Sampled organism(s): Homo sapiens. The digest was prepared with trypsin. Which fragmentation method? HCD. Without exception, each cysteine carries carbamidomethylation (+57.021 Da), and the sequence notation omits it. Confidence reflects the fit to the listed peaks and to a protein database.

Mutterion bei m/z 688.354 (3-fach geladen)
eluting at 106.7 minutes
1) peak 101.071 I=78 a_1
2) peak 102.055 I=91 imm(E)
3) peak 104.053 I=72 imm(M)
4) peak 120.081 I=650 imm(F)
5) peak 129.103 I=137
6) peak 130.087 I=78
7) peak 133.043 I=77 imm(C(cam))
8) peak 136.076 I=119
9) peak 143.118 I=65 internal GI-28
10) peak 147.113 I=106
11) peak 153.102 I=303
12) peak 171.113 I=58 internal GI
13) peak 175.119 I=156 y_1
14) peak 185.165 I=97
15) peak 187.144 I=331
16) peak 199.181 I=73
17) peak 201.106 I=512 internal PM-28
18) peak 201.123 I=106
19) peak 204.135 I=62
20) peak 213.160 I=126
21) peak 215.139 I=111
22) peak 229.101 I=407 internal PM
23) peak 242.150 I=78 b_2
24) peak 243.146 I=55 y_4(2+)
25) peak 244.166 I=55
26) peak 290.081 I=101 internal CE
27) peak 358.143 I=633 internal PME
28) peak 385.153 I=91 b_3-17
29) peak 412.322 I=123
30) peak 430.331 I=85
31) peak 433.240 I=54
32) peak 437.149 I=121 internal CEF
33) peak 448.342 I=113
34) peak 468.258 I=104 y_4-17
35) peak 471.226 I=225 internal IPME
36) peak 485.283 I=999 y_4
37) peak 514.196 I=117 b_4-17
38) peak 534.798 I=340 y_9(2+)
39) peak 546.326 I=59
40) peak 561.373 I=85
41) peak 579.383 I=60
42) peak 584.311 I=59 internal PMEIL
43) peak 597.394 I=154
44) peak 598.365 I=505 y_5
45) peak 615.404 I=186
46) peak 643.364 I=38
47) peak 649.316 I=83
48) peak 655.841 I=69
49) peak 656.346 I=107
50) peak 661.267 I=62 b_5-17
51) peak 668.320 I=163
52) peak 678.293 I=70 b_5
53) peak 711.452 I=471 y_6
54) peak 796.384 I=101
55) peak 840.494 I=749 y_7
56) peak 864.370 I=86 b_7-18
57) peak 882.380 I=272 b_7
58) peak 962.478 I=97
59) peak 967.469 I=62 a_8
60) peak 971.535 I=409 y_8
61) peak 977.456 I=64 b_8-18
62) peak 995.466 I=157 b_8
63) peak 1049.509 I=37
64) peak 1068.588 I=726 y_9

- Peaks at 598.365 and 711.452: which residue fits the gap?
  A difference of 113.087 is observed; it matches leucine or isoleucine (L/I), residue mass 113.084.

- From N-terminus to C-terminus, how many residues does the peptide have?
  17 residues in total.

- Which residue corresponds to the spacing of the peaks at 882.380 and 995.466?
  With a residue mass of 113.084, leucine or isoleucine (L/I) matches the gap of 113.086.

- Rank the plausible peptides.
  * QLCEFFGIPMEILPNVR (99%)

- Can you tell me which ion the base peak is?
  m/z 485.283 = y_4; the last 4 residues (PNVR), charge 1+.